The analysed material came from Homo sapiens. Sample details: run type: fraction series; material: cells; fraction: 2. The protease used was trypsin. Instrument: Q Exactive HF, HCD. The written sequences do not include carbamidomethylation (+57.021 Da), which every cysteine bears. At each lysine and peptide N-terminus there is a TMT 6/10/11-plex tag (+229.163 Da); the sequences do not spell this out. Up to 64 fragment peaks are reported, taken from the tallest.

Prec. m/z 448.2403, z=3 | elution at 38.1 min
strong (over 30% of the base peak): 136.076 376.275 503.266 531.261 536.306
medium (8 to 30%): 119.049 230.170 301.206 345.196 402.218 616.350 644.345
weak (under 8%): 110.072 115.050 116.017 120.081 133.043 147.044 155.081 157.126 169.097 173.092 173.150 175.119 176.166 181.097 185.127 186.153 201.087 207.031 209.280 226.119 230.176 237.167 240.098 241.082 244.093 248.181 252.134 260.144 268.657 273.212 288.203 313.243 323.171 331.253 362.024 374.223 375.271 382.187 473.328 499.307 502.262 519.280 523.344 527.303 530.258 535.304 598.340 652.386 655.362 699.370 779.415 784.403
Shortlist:
- DGEIYCK [0.50]
- DGELYCK [0.50]
Leucine and isoleucine cannot be told apart here.
Measured neutral mass: 1341.699 Da
Peak labels, assuming the first:
531.261	b3
136.076	Imm-Y
376.275	y1
536.306	y2
503.266	a3
230.170	cleaved tag
616.350	a4
402.218	b2
644.345	b4
345.196	b1
699.370	y3
133.043	Imm-C(cam)
374.223	a2
519.280	y2-NH3
268.657	y2^2
260.144	y2-NH3^2